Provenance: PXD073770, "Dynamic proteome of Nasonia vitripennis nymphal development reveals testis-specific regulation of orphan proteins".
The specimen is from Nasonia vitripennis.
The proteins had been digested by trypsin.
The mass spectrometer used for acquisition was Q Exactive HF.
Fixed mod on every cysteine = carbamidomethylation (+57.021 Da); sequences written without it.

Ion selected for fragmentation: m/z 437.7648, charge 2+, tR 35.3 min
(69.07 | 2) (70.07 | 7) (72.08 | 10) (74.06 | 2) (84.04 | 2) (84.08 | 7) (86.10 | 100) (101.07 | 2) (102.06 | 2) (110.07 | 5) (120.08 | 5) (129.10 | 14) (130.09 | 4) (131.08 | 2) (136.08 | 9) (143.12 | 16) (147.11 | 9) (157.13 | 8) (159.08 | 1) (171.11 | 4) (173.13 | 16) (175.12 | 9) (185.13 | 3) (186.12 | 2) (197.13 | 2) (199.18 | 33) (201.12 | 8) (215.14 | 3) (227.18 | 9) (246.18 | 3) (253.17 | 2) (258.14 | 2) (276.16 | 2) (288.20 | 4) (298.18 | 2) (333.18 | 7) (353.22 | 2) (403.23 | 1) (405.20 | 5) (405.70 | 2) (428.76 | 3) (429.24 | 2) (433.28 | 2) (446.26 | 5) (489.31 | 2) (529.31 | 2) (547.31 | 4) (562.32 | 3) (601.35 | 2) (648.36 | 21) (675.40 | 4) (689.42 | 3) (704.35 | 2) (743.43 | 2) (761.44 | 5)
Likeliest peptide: ILTTLGEK
Posterior probability: 75%
Other possibilities: LLTTLGEK - 25%
These differ only by I and L, which have the same mass.
Interpreted peaks, assuming the first: 147.11 [y1], 333.18 [y3], 446.26 [y4], 547.31 [y5], 648.36 [y6], 761.44 [y7], 227.18 [b2], 129.10 [y1-18], 130.09 [y1-17], 258.14 [y2-18], 743.43 [y7-18], 199.18 [a2], 428.76 [precursor-18^2], 143.12 [LG-28 internal], 171.11 [LG internal], 197.13 [LT-18 internal], 215.14 [LT internal], 74.06 [imm(T)], 84.04 [imm(E-18)], 84.08 [imm(K-17)], 86.10 [imm(L/I)], 102.06 [imm(E)]